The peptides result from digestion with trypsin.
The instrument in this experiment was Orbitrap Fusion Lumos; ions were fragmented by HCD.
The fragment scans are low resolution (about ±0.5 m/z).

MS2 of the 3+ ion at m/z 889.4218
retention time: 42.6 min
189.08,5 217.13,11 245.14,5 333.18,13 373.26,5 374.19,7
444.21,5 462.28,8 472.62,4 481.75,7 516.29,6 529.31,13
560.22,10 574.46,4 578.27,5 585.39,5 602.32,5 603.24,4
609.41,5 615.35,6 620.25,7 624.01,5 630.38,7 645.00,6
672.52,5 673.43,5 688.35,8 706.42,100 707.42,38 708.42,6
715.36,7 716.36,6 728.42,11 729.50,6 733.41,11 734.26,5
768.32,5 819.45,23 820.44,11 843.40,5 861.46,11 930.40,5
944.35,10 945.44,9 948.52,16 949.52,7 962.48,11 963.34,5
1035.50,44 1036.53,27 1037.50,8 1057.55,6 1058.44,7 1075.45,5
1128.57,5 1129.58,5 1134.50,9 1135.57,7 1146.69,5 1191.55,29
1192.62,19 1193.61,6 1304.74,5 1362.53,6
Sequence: SENC[Carbamidomethyl]ELQTLATDLGVSEIPFEGEK [0.99]
Monoisotopic mass: 2665.2429 Da
Precursor mass error: +0.3 ppm
Intensity explained: 74%
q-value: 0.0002
Observed mass: 2665.244 Da
Residues whose order the peaks leave open: S1-E2, N3-E5, T11-D12, G22-K24
Identified fragments:
189.08,5(a2) 217.13,11(b2) 245.14,5(unknown) 333.18,13(y3) 373.26,5(unknown) 374.19,7(unknown)
444.21,5(y4-H2O) 462.28,8(y4) 472.62,4(unknown) 481.75,7(unknown) 516.29,6(unknown) 529.31,13(unknown)
560.22,10(unknown) 574.46,4(unknown) 578.27,5(unknown) 585.39,5(unknown) 602.32,5(b5-H2O) 603.24,4(unknown)
609.41,5(y5) 615.35,6(unknown) 620.25,7(b5) 624.01,5(unknown) 630.38,7(unknown) 645.00,6(unknown)
672.52,5(unknown) 673.43,5(unknown) 688.35,8(y6-H2O) 706.42,100(y6) 707.42,38(y6 iso1) 708.42,6(unknown)
715.36,7(b6-H2O) 716.36,6(unknown) 728.42,11(unknown) 729.50,6(unknown) 733.41,11(b6) 734.26,5(b6 iso1)
768.32,5(unknown) 819.45,23(y7) 820.44,11(y7 iso1) 843.40,5(b7-H2O) 861.46,11(b7) 930.40,5(y8-H2O)
944.35,10(b8-H2O) 945.44,9(unknown) 948.52,16(y8) 949.52,7(y8 iso1) 962.48,11(b8) 963.34,5(b8 iso1)
1035.50,44(y9) 1036.53,27(y9 iso1) 1037.50,8(unknown) 1057.55,6(b9-H2O) 1058.44,7(b9-NH3) 1075.45,5(b9)
1128.57,5(b10-H2O) 1129.58,5(unknown) 1134.50,9(y10) 1135.57,7(y10 iso1) 1146.69,5(b10) 1191.55,29(y11)
1192.62,19(y11 iso1) 1193.61,6(unknown) 1304.74,5(y12) 1362.53,6(b12)